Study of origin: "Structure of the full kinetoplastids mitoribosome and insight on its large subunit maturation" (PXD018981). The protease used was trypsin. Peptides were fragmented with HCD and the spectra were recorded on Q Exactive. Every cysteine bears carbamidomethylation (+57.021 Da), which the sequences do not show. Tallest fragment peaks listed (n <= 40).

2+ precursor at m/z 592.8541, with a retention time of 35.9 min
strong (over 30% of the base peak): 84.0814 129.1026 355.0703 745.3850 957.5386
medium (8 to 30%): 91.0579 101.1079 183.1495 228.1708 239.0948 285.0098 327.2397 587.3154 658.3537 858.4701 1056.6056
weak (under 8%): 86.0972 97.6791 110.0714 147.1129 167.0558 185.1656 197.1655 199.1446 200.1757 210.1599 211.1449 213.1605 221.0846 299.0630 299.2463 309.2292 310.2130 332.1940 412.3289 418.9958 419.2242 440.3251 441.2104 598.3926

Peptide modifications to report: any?
No, nothing to report.

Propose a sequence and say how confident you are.
#1 KVVISAPASGGAK (confidence 99%)

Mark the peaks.
ion	m/z
y1	147.11
y4	332.19
y5	419.22
y7	587.32
y8	658.35
y9	745.39
y10	858.47
y11	957.54
y12	1056.61
b2	228.17
b3	327.24
b4	440.33
b6	598.39
y1-H2O	129.10
b2-H2O	210.16
b2-NH3	211.14
b3-H2O	309.23
b3-NH3	310.21
a1	101.11
a2	200.18
a3	299.25
a4	412.33
internal VI-CO	185.17
internal VV	199.14
internal VI	213.16
internal PASGGA	441.21
immonium K-NH3	84.08
immonium L/I	86.10

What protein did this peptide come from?
Glyceraldehyde-3-phosphate dehydrogenase, glycosomal (P22513, Trypanosoma cruzi), residues 130 to 142 (shared; other genes: 11).

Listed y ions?
y1, y4, y5, y7, y8, y9, y10, y11 and y12.